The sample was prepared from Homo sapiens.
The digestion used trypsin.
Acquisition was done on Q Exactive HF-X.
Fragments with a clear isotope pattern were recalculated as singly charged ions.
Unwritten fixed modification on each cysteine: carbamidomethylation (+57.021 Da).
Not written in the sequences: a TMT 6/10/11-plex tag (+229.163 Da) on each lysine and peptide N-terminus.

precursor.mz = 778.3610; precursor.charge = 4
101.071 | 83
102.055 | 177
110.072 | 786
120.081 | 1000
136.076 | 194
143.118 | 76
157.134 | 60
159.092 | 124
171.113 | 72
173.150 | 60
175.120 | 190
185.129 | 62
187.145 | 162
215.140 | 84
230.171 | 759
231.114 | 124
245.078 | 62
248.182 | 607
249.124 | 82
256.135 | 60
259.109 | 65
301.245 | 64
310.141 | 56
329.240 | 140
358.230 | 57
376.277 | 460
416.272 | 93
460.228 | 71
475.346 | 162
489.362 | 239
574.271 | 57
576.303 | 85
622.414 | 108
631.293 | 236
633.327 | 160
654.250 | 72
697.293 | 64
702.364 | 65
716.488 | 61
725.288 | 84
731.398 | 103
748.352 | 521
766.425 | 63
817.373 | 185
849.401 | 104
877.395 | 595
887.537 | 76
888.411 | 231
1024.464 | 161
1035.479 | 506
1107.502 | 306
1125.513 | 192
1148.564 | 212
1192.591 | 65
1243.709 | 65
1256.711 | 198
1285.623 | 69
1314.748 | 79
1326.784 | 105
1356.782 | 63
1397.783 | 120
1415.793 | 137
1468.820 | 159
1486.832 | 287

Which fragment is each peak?
E immonium (102.055), H immonium (110.072), F immonium (120.081), internal IA-CO (157.134), W immonium (159.092), y1 (175.120), internal IA (185.129), internal TI-CO (187.145), internal TI (215.140), cleaved tag (230.171), internal FT-H2O (231.114), internal DE (245.078), internal FT (249.124), a1 (301.245), b1 (329.240), b2 (416.272), y5 (460.228), y6 (574.271), b3 (576.303), y7 (631.293), b4 (633.327), b5 (748.352), y8 (817.373), a6 (849.401), b6 (877.395), y9 (888.411), b7 (1024.464), y10 (1035.479), b8-H2O (1107.502), b8 (1125.513), y11 (1148.564), y12 (1285.623)

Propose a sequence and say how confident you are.
1. VSCGDEFTIAATDDNHIFAWGNGGNGR	99%

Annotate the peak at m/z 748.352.
mz=748.352; ion=b5; description=the first 5 residues (VSCGD), charge 1+

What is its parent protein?
Serine/threonine-protein kinase Nek9 (NEK9, Q8TD19), residues 655 to 681.